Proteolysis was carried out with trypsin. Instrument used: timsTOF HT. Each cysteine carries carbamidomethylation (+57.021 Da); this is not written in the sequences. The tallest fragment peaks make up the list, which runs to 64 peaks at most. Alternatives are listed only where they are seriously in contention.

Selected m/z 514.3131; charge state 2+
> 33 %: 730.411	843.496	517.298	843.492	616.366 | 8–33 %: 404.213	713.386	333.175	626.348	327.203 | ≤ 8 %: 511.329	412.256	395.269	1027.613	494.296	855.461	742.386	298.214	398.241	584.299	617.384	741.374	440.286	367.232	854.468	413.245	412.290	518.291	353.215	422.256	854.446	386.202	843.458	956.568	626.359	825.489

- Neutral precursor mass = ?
  M = (m/z − 1.00728) × 2 = 1026.612 Da.

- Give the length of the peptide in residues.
  10 residues.

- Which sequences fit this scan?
  1) ALLNVIADAK 99%

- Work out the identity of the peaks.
  298.214 (b3); 327.203 (internal LNV); 333.175 (y3); 386.202 (y4-H2O); 398.241 (internal NVIA); 404.213 (y4); 412.256 (b4); 413.245 (y8-H2O++); 422.256 (y8++); 440.286 (internal LLNV); 494.296 (b5-NH3); 511.329 (b5); 517.298 (y5); 616.366 (y6); 713.386 (y7-NH3); 730.411 (y7); 825.489 (y8-H2O); 843.492 (y8); 956.568 (y9); 1027.613 (prec)

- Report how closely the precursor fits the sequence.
  The computed m/z is 514.3109; the error is therefore +4.2 ppm.